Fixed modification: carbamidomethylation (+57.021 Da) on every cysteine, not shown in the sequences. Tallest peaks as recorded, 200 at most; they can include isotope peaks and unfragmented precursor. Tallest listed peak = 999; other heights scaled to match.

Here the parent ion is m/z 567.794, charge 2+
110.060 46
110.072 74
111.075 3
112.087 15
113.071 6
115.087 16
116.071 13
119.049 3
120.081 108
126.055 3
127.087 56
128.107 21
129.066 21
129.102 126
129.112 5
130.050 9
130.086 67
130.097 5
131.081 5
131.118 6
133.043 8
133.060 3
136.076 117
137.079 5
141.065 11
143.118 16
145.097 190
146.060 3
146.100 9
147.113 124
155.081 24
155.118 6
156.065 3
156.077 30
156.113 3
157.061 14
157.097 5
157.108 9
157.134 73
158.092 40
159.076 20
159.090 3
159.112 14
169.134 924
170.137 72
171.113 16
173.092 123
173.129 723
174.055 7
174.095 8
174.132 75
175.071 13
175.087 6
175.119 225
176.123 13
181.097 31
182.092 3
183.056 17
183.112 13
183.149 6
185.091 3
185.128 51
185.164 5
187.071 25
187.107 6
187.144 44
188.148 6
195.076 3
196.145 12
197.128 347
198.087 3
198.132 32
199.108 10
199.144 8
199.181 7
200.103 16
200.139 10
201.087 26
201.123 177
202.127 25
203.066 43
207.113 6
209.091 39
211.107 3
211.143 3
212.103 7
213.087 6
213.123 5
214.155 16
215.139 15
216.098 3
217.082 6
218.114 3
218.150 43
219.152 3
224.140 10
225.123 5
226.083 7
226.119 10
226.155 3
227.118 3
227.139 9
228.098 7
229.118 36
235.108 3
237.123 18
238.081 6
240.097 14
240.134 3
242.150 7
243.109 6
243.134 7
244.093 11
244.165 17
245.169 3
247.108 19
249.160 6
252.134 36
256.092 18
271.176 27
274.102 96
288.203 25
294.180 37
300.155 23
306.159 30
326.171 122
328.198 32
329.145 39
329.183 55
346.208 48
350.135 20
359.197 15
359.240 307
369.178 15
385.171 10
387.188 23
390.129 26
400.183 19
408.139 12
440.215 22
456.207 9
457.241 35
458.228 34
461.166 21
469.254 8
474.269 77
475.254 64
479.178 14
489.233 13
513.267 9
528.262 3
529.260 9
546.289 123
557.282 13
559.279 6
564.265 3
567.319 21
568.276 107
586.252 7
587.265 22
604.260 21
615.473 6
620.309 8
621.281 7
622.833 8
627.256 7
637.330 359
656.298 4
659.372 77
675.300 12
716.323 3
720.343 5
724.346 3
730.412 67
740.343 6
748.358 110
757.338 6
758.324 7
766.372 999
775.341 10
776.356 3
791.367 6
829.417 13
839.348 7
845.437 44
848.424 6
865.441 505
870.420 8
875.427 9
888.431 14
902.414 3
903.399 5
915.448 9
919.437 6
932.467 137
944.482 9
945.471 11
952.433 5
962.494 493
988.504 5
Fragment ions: 766.372: y6+ | 169.134: int. PV-CO | 865.441: y7+ | 962.494: y8+ | 637.330: y5+ | 197.128: int. PV | 359.240: y3+ | 175.119: y1+ | 145.097: a2+ | 201.123: int. VE-CO | 173.092: b2+ | 326.171: int. PVE | 136.076: Y immonium | 748.358: y6-H2O+ | 474.269: y4+ | 157.134: int. AL-CO | 170.137: int. PV-CO iso1 | 185.128: int. AL | 158.092: y1-NH3+ | 229.118: int. VE | 252.134: b3-H2O+ | 457.241: y4-NH3+ | 198.132: int. PV iso1 | 181.097: int. TP-H2O | 271.176: y2-NH3+ | 390.129: int. EYD-H2O | 202.127: int. VE-CO iso1 | 288.203: y2+ | 187.071: int. DA | 155.081: b2-H2O+ | 300.155: int. DAL | 604.260: int. PVEYD | 159.076: int. DA-CO | 350.135: int. YDA | 171.113: int. TP-CO | 112.087: R-NH3 immonium | 479.178: int. EYDA | 176.123: y1+ iso1 | 489.233: int. PVEY | 675.300: int. PVEYDA | 408.139: int. EYD | 945.471: y8-NH3+ | 199.108: int. TP | 157.108: y1-H2O+ | 146.100: a2+ iso1 | 944.482: y8-H2O+ | 174.095: b2+ iso1 | 620.309: y5-NH3+ | 242.150: a3+ | 559.279: p-NH3++ | 137.079: Y immonium iso1 | 211.107: int. VE-H2O
Proposed sequence: ATPVEYDALR
Reliability: high, 99%
PTMs: none
Theoretical neutral mass: 1133.5717 Da
Intensity explained: 62%
Bond coverage: 8 of 9
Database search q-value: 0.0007
Source protein: Methionine--tRNA ligase, mitochondrial (LOC118270554, A0A9R0D6L7)
Position in protein: 335-344
Protein's organism: Spodoptera frugiperda
Measured neutral mass: 1133.573 Da
Order taken from the database: A1-T2

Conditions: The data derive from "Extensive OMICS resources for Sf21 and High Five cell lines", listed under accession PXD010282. Organisms in this study: Spodoptera frugiperda and Trichoplusia ni. The sample: strain: Sf21; material: cells; extract: tryptic peptides, high pH reversed-phase prefractionated; method: MaxQuant Andromeda peak list, HCD FTMS. The digest was prepared with trypsin. Where isotope peaks gave a fragment's charge, it was converted to its singly charged m/z.